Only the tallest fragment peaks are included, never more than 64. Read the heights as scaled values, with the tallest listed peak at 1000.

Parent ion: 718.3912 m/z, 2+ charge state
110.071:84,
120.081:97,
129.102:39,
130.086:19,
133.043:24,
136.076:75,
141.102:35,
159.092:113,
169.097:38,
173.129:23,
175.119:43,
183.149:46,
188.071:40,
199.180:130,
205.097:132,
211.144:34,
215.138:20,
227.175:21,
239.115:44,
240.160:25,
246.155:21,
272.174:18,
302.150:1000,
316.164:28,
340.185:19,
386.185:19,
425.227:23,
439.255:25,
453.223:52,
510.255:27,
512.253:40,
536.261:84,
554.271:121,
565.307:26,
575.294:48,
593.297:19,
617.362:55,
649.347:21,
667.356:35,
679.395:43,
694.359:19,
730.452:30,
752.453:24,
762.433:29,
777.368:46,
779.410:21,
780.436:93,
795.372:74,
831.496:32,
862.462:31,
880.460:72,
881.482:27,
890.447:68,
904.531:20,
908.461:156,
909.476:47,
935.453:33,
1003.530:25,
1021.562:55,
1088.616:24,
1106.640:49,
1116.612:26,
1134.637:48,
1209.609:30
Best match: LLPAFHTPSGIPW
Confidence in the match: very high
Modified residues: none
Precursor error: +1.3 ppm
Explained intensity: 64%
Bonds covered: 7 of 12
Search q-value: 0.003
From protein: Mannosyl-oligosaccharide 1,2-alpha-mannosidase IA (MAN1A1, P33908)
Residues: 312-324
Protein's organism: Homo sapiens
Measured neutral mass: 1434.768 Da
Order not shown by the fragments: P3-H6, S9-G10
Annotated peaks:
| m/z | ion |
|---|---|
| 205.097 | y1 |
| 302.150 | y2 |
| 1209.609 | y11 |
| 227.175 | b2 |
| 679.395 | b6 |
| 780.436 | b7 |
| 439.255 | b8++ |
| 1021.562 | b10 |
| 1134.637 | b11 |
| 512.253 | y9-H2O++ |
| 762.433 | b7-H2O |
| 1003.530 | b10-H2O |
| 1116.612 | b11-H2O |
| 199.180 | a2 |
| 752.453 | a7 |
| 1106.640 | a11 |
| 141.102 | internal-PA-CO |
| 169.097 | internal-PA |
| 183.149 | internal-LP-CO |
| 211.144 | internal-LP |
| 239.115 | internal-HT |
| 316.164 | internal-PAF |
| 386.185 | internal-FHT |
| 453.223 | internal-PAFH |
| 554.271 | internal-PAFHT |
| 110.071 | imm. H |
| 120.081 | imm. F |
| 159.092 | imm. W |

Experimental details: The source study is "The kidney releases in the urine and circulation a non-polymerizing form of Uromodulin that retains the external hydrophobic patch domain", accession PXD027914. Sample: Homo sapiens. Experimental condition: material: urine; method: Orbitrap Exploris 480, FAIMS 3 compensation voltages, 180 min gradient. Protein cleavage by trypsin. These are HCD spectra.